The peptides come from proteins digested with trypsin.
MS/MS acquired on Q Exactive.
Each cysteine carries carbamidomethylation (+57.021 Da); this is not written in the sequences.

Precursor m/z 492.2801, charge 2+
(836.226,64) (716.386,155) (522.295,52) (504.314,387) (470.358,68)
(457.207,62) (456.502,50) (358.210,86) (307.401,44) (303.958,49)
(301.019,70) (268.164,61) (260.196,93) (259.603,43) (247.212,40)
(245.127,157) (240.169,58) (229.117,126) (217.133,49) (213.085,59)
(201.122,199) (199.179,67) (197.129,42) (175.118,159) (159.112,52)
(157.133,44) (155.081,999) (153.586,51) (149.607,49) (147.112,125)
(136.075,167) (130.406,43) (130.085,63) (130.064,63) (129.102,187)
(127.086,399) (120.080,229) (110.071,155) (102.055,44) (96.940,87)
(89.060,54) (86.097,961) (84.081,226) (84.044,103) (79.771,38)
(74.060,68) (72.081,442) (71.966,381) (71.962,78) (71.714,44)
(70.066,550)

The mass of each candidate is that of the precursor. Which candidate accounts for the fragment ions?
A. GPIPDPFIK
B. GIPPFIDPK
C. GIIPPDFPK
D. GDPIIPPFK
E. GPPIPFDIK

Chosen: A (GPIPDPFIK).

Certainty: confident, 99%
Ion assignments:
155.08 b2
86.10 imm(L/I)
70.07 imm(P)
127.09 a2
504.31 y4
120.08 imm(F)
84.08 imm(K-NH3)
129.10 y1-H2O
245.13 int. PF
716.39 y6
147.11 y1
260.20 y2
358.21 int. PFI
130.09 y1-NH3
457.21 int. PDPF
268.16 b3
213.09 int. PD
240.17 a3
217.13 int. PF-CO